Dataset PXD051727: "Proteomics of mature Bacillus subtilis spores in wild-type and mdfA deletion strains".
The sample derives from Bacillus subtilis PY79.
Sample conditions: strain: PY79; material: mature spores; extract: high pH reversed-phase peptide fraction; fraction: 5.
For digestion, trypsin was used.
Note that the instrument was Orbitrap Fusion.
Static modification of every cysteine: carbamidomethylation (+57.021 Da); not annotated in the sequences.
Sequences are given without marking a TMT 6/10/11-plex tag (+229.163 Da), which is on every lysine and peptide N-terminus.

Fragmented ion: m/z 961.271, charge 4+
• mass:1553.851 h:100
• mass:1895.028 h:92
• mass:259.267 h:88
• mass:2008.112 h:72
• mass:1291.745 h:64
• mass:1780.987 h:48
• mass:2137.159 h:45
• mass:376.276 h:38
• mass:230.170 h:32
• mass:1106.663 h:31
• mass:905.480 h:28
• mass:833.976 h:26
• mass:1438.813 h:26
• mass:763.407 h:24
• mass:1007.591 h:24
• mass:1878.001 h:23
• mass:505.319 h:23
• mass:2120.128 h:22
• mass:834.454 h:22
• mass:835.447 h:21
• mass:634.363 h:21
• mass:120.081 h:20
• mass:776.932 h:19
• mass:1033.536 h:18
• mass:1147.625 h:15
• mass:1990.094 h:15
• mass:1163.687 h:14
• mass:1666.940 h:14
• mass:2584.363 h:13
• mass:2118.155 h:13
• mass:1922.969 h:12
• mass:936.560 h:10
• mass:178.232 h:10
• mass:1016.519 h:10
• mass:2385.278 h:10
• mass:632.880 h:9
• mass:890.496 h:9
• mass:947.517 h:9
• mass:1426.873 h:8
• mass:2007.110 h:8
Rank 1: EKGYAVGQFNLNNLEFTQAILQAAEEEK
Reliability: confident, 99%
Runners-up: none found
Molecular formula: C164[13C]12H276N39[15N]3O53 | Explained intensity: 41% | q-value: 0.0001 | Source protein: Probable fructose-bisphosphate aldolase (fbaA, P13243) | Precursor neutral mass: 3841.055 Da | Order not shown by the fragments: E1-Y4, L11-N12, E15-L21
Fragment ions: 1291.745 b8, 376.276 y1, 230.170 cleaved tag, 1106.663 b6, 905.480 y6, 1438.813 b9, 763.407 y4, 1007.591 b5, 505.319 y2, 634.363 y3, 120.081 imm. F, 776.932 b10++, 1033.536 y7, 1990.094 b14-NH3, 1163.687 b7, 2118.155 b15-H2O, 936.560 b4, 1016.519 y7-NH3, 890.496 b12++, 947.517 b13++, 2007.110 b14